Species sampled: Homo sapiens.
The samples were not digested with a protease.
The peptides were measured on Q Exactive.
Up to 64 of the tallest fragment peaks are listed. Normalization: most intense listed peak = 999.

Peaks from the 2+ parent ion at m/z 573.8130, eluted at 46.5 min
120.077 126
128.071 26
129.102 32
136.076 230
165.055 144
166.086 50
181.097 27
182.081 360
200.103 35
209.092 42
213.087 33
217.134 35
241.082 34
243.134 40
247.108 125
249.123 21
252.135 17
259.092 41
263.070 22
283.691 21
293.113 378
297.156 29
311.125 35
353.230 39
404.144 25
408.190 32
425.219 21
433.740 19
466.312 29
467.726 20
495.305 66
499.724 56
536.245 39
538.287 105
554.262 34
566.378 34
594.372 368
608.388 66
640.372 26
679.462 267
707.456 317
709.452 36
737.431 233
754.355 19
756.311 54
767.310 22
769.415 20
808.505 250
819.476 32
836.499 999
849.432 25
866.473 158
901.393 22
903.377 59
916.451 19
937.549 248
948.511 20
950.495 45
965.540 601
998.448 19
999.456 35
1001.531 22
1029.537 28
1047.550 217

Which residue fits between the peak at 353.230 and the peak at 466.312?
They sit 113.082 apart, and that matches leucine or isoleucine (L/I) (residue mass 113.084).

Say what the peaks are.
182.081  y1
311.125  y2
950.495  y7
1047.550  y8
353.230  b3
466.312  b4
594.372  b5
707.456  b6
836.499  b7
965.540  b8
293.113  y2-H2O
1029.537  y8-H2O
819.476  b7-NH3
948.511  b8-NH3
566.378  a5
679.462  a6
808.505  a7
937.549  a8
241.082  EE-H2O internal
243.134  LE internal
259.092  EE internal
495.305  PRIQ internal
608.388  PRIQL internal
737.431  PRIQLE internal
136.076  imm Y

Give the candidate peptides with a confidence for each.
1) VPRIQLEEY: 99%

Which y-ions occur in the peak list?
y1, y2, y7 and y8.

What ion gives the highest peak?
It is b7 at m/z 836.499: the first 7 residues (VPRIQLE), charge 1+.

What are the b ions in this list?
b3, b4, b5, b6, b7 and b8.